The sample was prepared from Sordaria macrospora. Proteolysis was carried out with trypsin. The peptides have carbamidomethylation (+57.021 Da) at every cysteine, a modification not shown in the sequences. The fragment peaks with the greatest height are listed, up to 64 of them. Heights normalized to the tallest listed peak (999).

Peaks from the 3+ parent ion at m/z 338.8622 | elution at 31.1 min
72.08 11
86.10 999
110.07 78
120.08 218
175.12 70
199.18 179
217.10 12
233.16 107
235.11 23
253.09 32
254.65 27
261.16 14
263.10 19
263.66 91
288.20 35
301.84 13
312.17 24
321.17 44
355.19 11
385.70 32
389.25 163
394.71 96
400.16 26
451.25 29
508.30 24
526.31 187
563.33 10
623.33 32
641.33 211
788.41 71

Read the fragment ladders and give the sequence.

Neutral mass 1013.565 Da (precursor m/z 338.8622, 3+).

y series (read from the C-terminus; start 19.018, water plus a proton):
y1 175.12: +156.10 = R
y2 288.20: +113.08 = L/I
y3 389.25: +101.05 = T
y4 526.31: +137.06 = H
y5 641.33: +115.02 = D
y6 788.41: +147.08 = F
What remains between the final y ion and the whole peptide (MH+)? 226.16 = possibly L/I + L/I

Putting the steps together: [226.16 Da]FDHTLR. This is not a full sequence. L is written for L/I.

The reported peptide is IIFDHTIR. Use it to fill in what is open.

II weighs 226.168, for the gap of 226.16.
Total: 1013.566 Da calculated, 1013.565 Da from the precursor.

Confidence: almost certain
Fragment assignments:
- 86.10: immonium L/I
- 110.07: immonium H
- 120.08: immonium F
- 175.12: y_1
- 199.18: a_2
- 233.16: internal IF-CO
- 235.11: internal FD-CO
- 253.09: internal DH
- 254.65: y_4-H2O²⁺
- 261.16: internal IF
- 263.10: internal FD
- 263.66: y_4²⁺
- 288.20: y_2
- 312.17: y_5-H2O²⁺
- 321.17: y_5²⁺
- 385.70: y_6-H2O²⁺
- 389.25: y_3
- 394.71: y_6²⁺
- 400.16: internal FDH
- 451.25: y_7²⁺
- 508.30: y_4-H2O
- 526.31: y_4
- 623.33: y_5-H2O
- 641.33: y_5
- 788.41: y_6